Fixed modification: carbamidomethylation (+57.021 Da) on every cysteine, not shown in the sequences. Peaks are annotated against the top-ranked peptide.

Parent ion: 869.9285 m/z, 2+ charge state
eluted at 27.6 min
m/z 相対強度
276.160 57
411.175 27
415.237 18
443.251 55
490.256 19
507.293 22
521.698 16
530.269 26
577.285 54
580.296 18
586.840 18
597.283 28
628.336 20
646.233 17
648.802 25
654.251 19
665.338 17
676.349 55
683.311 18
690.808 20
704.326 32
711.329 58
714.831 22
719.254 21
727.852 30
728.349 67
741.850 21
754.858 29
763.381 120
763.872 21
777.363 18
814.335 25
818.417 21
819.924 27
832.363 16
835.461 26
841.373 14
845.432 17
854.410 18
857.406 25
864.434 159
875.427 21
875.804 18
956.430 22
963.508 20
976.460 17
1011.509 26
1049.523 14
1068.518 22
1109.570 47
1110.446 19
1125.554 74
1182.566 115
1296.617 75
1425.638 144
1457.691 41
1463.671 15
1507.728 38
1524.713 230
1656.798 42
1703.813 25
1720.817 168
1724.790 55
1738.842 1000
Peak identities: y2 +TR (276.160), y4 +DV (490.256), y5 +S (577.285), y6 +V (676.349), y7 +S (763.381), y8 +T (864.434), y9 +F (1011.509), y10 +G (1068.518), y11 +G (1125.554), y12 +G (1182.566), y13 +N (1296.617), y13²⁺ (648.802), y14 +E (1425.638), y15 +V (1524.713), b4 (443.251), b8 (728.349), b9 +F (875.427), b10 +T (976.460), b15 (1463.671), y14-H2O²⁺ (704.326), b6-NH3 (597.283), b8-NH3 (711.329), b9-H2O (857.406), p (1738.842)
Candidate: TLVENGGGFTSVSDVTR
Match probability: 99%
Modifications: none
Elemental formula: C73H119N21O28
Calculated monoisotopic mass: 1737.8533 Da
Error: -6.3 ppm
Explained intensity: 70%
Cleavages seen: 13 of 16
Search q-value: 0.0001
Protein match: alpha-1,2-Mannosidase (PDIGIT_LOCUS15238, A0A9W4XX69)
Protein positions: 608-624
Measured neutral mass: 1737.842 Da
Termini: one end was not made by the enzyme

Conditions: Species of origin: Periconia digitata. The sample: strain: Y3 (CNCM I-4278); material: mycelium. The protein sample was treated with trypsin for digestion. Instrument = timsTOF Pro.